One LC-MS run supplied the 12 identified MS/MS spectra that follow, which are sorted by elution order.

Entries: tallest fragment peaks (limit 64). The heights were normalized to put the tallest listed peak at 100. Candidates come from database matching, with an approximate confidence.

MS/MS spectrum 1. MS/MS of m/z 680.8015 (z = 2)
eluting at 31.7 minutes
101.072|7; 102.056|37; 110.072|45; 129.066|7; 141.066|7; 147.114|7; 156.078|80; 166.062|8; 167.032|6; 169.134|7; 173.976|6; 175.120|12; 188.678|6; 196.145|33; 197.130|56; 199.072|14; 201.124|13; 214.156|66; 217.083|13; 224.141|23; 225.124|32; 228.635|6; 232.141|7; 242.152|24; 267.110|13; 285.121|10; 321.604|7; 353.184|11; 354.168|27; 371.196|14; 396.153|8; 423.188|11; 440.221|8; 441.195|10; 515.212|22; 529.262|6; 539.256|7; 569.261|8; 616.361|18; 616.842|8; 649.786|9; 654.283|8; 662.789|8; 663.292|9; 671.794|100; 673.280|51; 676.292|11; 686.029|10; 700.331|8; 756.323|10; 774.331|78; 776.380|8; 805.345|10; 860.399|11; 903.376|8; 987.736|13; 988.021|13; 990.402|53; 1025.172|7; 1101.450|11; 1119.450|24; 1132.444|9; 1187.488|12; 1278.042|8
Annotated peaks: 156.078 -> y1; 285.121 -> y2; 515.212 -> y4; 673.280 -> y6; 774.331 -> y7; 903.376 -> y8; 990.402 -> y9; 1119.450 -> y10; 242.152 -> b2; 371.196 -> b3; 267.110 -> y2-18; 396.153 -> y3-18; 756.323 -> y7-18; 1101.450 -> y10-18; 224.141 -> b2-18; 225.124 -> b2-17; 353.184 -> b3-18; 354.168 -> b3-17; 440.221 -> b4-18; 441.195 -> b4-17; 569.261 -> b5-18; 101.072 -> a1; 214.156 -> a2; 671.794 -> parent-18^2+; 199.072 -> ES-18 internal; 217.083 -> ES internal; 102.056 -> E immonium; 110.072 -> H immonium
Putative IDs:
1. QLESETGTTEEH (near certain, 99%)
Mods: none | Stretches of unproven order: Q1-L2, G7-T8, T9-E10

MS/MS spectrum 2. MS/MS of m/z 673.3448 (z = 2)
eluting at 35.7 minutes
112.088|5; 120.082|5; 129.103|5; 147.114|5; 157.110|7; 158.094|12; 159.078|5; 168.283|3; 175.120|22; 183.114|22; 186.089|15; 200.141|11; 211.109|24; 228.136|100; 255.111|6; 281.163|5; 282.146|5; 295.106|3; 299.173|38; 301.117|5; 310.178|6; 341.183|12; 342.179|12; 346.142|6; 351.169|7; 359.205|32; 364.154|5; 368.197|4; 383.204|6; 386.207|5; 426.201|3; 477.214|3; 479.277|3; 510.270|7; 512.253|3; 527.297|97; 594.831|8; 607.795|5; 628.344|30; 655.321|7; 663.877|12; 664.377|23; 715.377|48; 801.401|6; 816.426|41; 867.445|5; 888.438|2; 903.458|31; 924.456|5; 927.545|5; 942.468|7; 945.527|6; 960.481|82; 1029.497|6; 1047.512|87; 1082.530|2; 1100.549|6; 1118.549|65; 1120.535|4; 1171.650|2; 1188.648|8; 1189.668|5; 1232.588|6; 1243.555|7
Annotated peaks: 175.120 -> y1; 359.205 -> y3; 527.297 -> y5; 628.344 -> y6; 715.377 -> y7; 816.426 -> y8; 903.458 -> y9; 960.481 -> y10; 1047.512 -> y11; 1118.549 -> y12; 1232.588 -> y13; 228.136 -> b2; 299.173 -> b3; 386.207 -> b4; 157.110 -> y1-18; 158.094 -> y1-17; 342.179 -> y3-17; 510.270 -> y5-17; 942.468 -> y10-18; 1029.497 -> y11-18; 1100.549 -> y12-18; 607.795 -> y13-18^2+; 211.109 -> b2-17; 281.163 -> b3-18; 282.146 -> b3-17; 368.197 -> b4-18; 426.201 -> b5-17; 512.253 -> b6-18; 200.141 -> a2; 159.078 -> AS internal; 186.089 -> NA internal; 112.088 -> R-17 immonium
Putative IDs:
1. LNASGSTSTPAPSR (near certain, 99%)
Mods: none | Stretches of unproven order: P10-A11, P12-S13

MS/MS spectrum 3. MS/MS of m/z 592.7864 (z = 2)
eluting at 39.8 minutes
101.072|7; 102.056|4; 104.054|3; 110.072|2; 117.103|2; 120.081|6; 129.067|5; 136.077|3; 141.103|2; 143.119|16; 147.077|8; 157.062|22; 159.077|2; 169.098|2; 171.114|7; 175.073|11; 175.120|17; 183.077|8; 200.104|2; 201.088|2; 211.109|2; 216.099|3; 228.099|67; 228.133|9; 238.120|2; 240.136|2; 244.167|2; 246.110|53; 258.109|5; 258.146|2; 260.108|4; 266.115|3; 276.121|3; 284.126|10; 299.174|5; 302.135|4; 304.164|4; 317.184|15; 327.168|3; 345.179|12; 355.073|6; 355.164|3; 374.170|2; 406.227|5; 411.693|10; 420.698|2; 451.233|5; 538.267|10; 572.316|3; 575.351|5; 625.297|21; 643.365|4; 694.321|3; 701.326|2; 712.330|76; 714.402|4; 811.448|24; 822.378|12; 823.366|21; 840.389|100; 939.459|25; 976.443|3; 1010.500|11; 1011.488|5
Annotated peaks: 175.120 -> y1; 304.164 -> y2; 451.233 -> y3; 538.267 -> y4; 625.297 -> y5; 712.330 -> y6; 840.389 -> y7; 420.698 -> y7^2+; 939.459 -> y8; 1010.500 -> y9; 175.073 -> b2; 246.110 -> b3; 345.179 -> b4; 694.321 -> y6-18; 822.378 -> y7-18; 823.366 -> y7-17; 411.693 -> y7-18^2+; 157.062 -> b2-18; 228.099 -> b3-18; 327.168 -> b4-18; 147.077 -> a2; 317.184 -> a4; 143.119 -> AV-28 internal; 159.077 -> SA internal; 171.114 -> AV internal; 216.099 -> QS internal; 240.136 -> SAV-18 internal; 258.146 -> SAV internal; 299.174 -> AVQ internal; 101.072 -> Q immonium; 102.056 -> E immonium; 120.081 -> F immonium
Putative IDs:
1. SSAVQSSSFER (near certain, 99%)
Mods: none | Stretches of unproven order: none

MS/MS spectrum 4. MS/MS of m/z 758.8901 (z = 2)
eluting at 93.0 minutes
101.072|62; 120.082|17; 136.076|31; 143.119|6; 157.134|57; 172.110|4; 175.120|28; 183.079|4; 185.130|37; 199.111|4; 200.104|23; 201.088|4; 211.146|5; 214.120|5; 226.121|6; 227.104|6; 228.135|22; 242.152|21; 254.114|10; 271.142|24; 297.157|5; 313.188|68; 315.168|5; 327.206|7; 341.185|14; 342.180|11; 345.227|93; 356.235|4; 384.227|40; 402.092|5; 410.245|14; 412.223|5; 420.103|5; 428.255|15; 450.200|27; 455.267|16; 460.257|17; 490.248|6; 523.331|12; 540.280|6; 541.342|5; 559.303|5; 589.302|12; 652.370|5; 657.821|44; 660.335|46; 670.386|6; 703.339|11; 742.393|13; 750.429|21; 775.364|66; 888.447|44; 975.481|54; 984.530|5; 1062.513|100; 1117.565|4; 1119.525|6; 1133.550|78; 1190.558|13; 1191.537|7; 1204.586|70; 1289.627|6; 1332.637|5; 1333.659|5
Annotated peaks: 175.120 -> y1; 345.227 -> y3; 460.257 -> y4; 589.302 -> y5; 660.335 -> y6; 775.364 -> y7; 888.447 -> y8; 975.481 -> y9; 1062.513 -> y10; 1133.550 -> y11; 1204.586 -> y12; 1332.637 -> y13; 185.130 -> b2; 313.188 -> b3; 384.227 -> b4; 455.267 -> b5; 657.821 -> y13-18^2+; 157.134 -> a2; 172.110 -> QA-28 internal; 183.079 -> AE-18 internal; 200.104 -> QA internal; 201.088 -> AE internal; 242.152 -> IQ internal; 271.142 -> QAA internal; 101.072 -> Q immonium
Putative IDs:
1. AIQAASSIDAEDGLR (near certain, 99%)
Mods: none | Stretches of unproven order: A1-I2, G13-L14

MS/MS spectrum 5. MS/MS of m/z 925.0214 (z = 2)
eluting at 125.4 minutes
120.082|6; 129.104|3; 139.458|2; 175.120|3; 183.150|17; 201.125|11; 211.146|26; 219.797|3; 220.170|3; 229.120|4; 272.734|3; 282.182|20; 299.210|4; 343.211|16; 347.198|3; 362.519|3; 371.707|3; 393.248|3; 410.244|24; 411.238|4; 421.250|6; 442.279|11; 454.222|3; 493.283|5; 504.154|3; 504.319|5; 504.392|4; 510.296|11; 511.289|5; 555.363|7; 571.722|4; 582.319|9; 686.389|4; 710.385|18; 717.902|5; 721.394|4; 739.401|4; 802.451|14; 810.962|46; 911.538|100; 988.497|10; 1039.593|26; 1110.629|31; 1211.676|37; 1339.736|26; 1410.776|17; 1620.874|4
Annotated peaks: 343.211 -> y3; 442.279 -> y4; 555.363 -> y5; 911.538 -> y9; 1039.593 -> y10; 1110.629 -> y11; 1211.676 -> y12; 1339.736 -> y13; 1410.776 -> y14; 810.962 -> y16^2+; 229.120 -> b2; 510.296 -> b5; 739.401 -> b7; 802.451 -> y16-17^2+; 421.250 -> b4-18; 721.394 -> b7-18; 201.125 -> a2; 183.150 -> PL-28 internal; 211.146 -> PL internal; 282.182 -> PLA internal; 410.244 -> PLAQ internal; 511.289 -> PLAQT internal
Putative IDs:
1. EVPLAQTAQPTSAIVRPA (near certain, 99%)
Mods: none | Stretches of unproven order: E1-V2, P3-L4, P10-A13, R16-A18

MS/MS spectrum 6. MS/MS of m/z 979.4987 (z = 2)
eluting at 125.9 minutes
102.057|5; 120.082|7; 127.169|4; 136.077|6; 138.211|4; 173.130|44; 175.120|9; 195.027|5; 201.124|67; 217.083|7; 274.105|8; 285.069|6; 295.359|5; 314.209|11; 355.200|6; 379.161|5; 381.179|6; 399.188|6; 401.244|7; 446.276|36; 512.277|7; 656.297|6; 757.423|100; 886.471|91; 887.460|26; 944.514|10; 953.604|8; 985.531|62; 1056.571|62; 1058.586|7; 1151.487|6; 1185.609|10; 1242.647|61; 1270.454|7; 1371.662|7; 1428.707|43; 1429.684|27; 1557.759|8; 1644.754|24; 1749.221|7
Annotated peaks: 175.120 -> y1; 446.276 -> y4; 757.423 -> y7; 886.471 -> y8; 985.531 -> y9; 1056.571 -> y10; 1185.609 -> y11; 1242.647 -> y12; 1371.662 -> y13; 1428.707 -> y14; 1557.759 -> y15; 1644.754 -> y16; 201.124 -> b2; 314.209 -> b3; 401.244 -> b4; 512.277 -> b5-18; 173.130 -> a2; 217.083 -> SE internal; 274.105 -> SEG internal; 399.188 -> PVDS internal; 102.057 -> E immonium
Putative IDs:
1. TVISEGEGEAVEPVDSIAR (near certain, 99%)
Mods: none | Stretches of unproven order: T1-V2, P13-D15, S16-A18

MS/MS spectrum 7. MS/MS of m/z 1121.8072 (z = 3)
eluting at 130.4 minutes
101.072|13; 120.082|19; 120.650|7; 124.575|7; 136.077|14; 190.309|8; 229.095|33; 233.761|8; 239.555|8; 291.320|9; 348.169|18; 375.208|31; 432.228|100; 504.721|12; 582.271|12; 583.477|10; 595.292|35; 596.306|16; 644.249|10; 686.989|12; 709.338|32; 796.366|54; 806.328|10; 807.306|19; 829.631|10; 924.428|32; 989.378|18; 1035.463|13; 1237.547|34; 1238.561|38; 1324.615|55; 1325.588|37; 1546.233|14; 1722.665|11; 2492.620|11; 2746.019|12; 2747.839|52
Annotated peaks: 375.208 -> y3; 432.228 -> y4; 595.292 -> y5; 709.338 -> y6; 796.366 -> y7; 924.428 -> y8; 1324.615 -> y12; 229.095 -> b3; 1035.463 -> y9-17; 582.271 -> y10-17^2+; 644.249 -> b8-17; 806.328 -> b9-18; 807.306 -> b9-17; 101.072 -> Q immonium; 120.082 -> F immonium; 136.077 -> Y immonium
Putative IDs:
1. GGNFGGGNYGGGGNYNDFGNYSGQQQSNYGPMK (very likely, 90%)
Mods: none | Stretches of unproven order: G1-N3, F4-Y21, S22-Q25, P31-K33

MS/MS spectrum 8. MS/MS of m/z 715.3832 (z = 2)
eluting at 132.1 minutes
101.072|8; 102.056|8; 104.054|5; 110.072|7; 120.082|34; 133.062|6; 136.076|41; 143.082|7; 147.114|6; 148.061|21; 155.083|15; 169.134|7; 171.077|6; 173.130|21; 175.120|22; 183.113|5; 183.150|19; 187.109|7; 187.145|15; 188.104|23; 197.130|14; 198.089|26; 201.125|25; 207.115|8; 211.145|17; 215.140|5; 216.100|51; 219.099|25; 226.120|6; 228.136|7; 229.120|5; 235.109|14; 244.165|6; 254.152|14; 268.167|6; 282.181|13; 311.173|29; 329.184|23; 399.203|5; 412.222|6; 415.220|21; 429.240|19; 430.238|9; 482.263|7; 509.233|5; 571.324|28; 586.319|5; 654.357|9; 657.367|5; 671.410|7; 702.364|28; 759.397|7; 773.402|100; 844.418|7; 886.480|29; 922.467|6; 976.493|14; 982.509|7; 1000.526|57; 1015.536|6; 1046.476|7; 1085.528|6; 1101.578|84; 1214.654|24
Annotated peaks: 148.061 -> y1; 415.220 -> y4; 571.324 -> y5; 702.364 -> y6; 773.402 -> y7; 886.480 -> y8; 1000.526 -> y9; 1101.578 -> y10; 1214.654 -> y11; 216.100 -> b2; 329.184 -> b3; 430.238 -> b4; 657.367 -> b6; 1015.536 -> b9; 982.509 -> y9-18; 198.089 -> b2-18; 311.173 -> b3-18; 412.222 -> b4-18; 188.104 -> a2; 155.083 -> PG internal; 187.145 -> TL-28 internal; 197.130 -> TL-18 internal; 215.140 -> TL internal; 228.136 -> NI internal; 268.167 -> PGL internal; 102.056 -> E immonium; 104.054 -> M immonium
Putative IDs:
1. NTLTNIAMRPGLE (near certain, 99%)
Mods: none | Stretches of unproven order: N1-T2, P10-L12

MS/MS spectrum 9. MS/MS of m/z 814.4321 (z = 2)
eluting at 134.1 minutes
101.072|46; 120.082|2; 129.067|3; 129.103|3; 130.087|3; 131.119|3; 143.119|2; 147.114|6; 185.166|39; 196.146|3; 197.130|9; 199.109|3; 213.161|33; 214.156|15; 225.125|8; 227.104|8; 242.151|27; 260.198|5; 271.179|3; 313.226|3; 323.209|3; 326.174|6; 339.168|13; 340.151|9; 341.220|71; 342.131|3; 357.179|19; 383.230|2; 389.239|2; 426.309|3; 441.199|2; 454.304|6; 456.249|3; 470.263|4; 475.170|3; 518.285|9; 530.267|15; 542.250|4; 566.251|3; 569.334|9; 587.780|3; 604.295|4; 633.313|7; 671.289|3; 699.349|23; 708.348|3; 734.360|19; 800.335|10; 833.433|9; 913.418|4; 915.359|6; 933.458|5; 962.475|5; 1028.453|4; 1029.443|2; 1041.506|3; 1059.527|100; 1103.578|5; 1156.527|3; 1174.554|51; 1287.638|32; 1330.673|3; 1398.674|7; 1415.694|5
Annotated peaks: 147.114 -> y1; 260.198 -> y2; 389.239 -> y3; 518.285 -> y4; 633.313 -> y5; 734.360 -> y6; 833.433 -> y7; 962.475 -> y8; 1059.527 -> y9; 530.267 -> y9^2+; 1174.554 -> y10; 587.780 -> y10^2+; 1287.638 -> y11; 1415.694 -> y12; 708.348 -> y12^2+; 213.161 -> b2; 341.220 -> b3; 454.304 -> b4; 569.334 -> b5; 129.103 -> y1-18; 130.087 -> y1-17; 1041.506 -> y9-18; 1398.674 -> y12-17; 699.349 -> y12-18^2+; 323.209 -> b3-18; 185.166 -> a2; 313.226 -> a3; 426.309 -> a4; 199.109 -> PE-28 internal; 214.156 -> LQ-28 internal; 227.104 -> PE internal; 242.151 -> LQ internal; 326.174 -> IDP internal; 342.131 -> DPE internal; 357.179 -> QID internal; 441.199 -> DPEV internal; 470.263 -> LQID internal; 475.170 -> TDEE internal; 542.250 -> PEVTD internal; 671.289 -> PEVTDE internal; 101.072 -> Q immonium
Putative IDs:
1. VLQIDPEVTDEEIK (near certain, 99%)
Mods: none | Stretches of unproven order: V1-L2

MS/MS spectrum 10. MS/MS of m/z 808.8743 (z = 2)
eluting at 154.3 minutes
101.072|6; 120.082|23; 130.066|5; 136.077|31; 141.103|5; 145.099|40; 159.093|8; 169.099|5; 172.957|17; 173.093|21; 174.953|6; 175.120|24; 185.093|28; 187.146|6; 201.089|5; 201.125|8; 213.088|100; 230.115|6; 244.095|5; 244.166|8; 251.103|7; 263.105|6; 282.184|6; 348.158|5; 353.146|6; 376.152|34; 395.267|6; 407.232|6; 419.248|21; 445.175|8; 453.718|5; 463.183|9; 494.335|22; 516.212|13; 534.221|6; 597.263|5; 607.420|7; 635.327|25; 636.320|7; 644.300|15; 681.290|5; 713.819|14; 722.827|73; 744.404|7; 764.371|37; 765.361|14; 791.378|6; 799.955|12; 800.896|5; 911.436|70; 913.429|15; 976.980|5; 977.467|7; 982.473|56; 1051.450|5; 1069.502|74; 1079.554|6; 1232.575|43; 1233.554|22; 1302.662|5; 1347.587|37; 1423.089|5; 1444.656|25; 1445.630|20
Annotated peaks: 175.120 -> y1; 419.248 -> y3; 635.327 -> y5; 764.371 -> y6; 911.436 -> y7; 982.473 -> y8; 1069.502 -> y9; 1232.575 -> y10; 1347.587 -> y11; 1444.656 -> y12; 722.827 -> y12^2+; 173.093 -> b2; 713.819 -> y12-18^2+; 145.099 -> a2; 141.103 -> AP-28 internal; 169.099 -> AP internal; 185.093 -> PD-28 internal; 213.088 -> PD internal; 251.103 -> YS internal; 348.158 -> AFE internal; 376.152 -> PDY internal; 463.183 -> PDYS internal; 534.221 -> PDYSA internal; 681.290 -> PDYSAF internal; 120.082 -> F immonium; 136.077 -> Y immonium
Putative IDs:
1. TAPDYSAFETDIMR (near certain, 99%)
Mods: none | Stretches of unproven order: T1-A2, T10-D11, I12-M13

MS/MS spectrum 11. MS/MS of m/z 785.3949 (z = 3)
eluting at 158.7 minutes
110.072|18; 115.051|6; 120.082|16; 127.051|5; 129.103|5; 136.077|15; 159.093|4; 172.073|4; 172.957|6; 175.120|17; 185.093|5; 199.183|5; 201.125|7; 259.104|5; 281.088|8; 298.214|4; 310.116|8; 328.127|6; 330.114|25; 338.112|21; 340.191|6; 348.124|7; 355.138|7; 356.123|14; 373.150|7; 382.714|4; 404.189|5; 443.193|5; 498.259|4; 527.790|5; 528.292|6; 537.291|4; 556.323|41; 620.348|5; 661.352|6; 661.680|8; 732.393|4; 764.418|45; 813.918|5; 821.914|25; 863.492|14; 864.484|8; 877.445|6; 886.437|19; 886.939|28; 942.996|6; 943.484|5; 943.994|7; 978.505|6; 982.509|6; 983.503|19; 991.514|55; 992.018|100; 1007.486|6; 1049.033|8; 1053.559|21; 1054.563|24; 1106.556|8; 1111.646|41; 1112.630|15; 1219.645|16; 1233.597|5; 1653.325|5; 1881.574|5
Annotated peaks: 175.120 -> y1; 764.418 -> y6; 382.714 -> y6^2+; 863.492 -> y7; 978.505 -> y8; 1106.556 -> y9; 1219.645 -> y10; 821.914 -> y14^2+; 886.437 -> y15^2+; 942.996 -> y16^2+; 991.514 -> y17^2+; 115.051 -> b2; 172.073 -> b3; 259.104 -> b4; 373.150 -> b5; 877.445 -> y15-18^2+; 982.509 -> y17-18^2+; 355.138 -> b5-18; 356.123 -> b5-17; 340.191 -> PLE internal; 498.259 -> PLEGT internal; 110.072 -> H immonium; 136.077 -> Y immonium; 886.939 -> y15^2+ isotope; 992.018 -> y17^2+ isotope
Putative IDs:
1. GGGSNPLEGTQHLQDVPYVMVR (near certain, 99%)
Mods: none | Stretches of unproven order: G9-H12, P17-V21

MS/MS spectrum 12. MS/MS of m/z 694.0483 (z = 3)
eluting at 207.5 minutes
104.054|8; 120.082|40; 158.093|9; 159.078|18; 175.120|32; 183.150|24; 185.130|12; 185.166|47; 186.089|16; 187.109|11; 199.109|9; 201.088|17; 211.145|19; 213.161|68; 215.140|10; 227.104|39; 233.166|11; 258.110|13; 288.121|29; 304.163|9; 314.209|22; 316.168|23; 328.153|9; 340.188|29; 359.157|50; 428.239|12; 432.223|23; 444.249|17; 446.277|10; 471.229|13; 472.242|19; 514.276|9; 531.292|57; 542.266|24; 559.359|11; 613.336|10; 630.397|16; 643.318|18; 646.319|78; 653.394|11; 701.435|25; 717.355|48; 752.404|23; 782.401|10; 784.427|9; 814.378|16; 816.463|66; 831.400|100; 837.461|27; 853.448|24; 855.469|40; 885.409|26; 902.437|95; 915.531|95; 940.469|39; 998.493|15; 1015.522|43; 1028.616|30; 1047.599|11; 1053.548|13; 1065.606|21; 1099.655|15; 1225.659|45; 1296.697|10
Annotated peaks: 175.120 -> y1; 304.163 -> y2; 432.223 -> y3; 531.292 -> y4; 646.319 -> y5; 717.355 -> y6; 831.400 -> y7; 902.437 -> y8; 1015.522 -> y9; 1225.659 -> y11; 613.336 -> y11^2+; 1296.697 -> y12; 213.161 -> b2; 314.209 -> b3; 653.394 -> b6; 784.427 -> b7; 855.469 -> b8; 1065.606 -> b10; 158.093 -> y1-17; 814.378 -> y7-17; 885.409 -> y8-17; 998.493 -> y9-17; 837.461 -> b8-18; 1047.599 -> b10-18; 185.166 -> a2; 183.150 -> PI-28 internal; 185.130 -> LA internal; 186.089 -> AN internal; 199.109 -> TP internal; 211.145 -> PI internal; 215.140 -> LT internal; 227.104 -> PE internal; 258.110 -> QE internal; 316.168 -> IMA internal; 328.153 -> TPE internal; 340.188 -> PEI internal; 471.229 -> PEIM internal; 542.266 -> PEIMA internal; 104.054 -> M immonium
Putative IDs:
1. VLTPEIMAPILANADVQER (near certain, 99%)
Mods: none | Stretches of unproven order: V1-L2, P4-I6, P9-I10

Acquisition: This one is from Homo sapiens. The sample: method: Q Exactive, LC-MS/MS. Dissociation method: HCD.